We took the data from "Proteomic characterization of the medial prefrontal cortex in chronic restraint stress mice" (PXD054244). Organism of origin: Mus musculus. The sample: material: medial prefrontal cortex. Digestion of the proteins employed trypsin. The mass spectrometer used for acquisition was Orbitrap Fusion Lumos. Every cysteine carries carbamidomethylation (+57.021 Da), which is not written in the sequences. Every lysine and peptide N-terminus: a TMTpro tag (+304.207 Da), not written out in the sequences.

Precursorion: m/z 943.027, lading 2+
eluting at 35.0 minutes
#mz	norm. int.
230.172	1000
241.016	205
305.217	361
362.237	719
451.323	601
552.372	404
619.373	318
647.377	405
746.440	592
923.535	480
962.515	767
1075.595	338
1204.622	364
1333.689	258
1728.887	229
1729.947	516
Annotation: 962.515 b7; 362.237 b1; 451.323 y1; 746.440 b5; 923.535 y5; 647.377 b4; 552.372 y2; 1204.622 b9; 305.217 cleaved tag; 1075.595 b8; 619.373 a4; 1333.689 b10
Shortlist:
  GPSTVTDLEETK (confidence 99%)
Modified residues: only the fixed ones; Monoisotopic mass: 1884.0337 Da; Taxon: Mus musculus; Observed mass: 1884.039 Da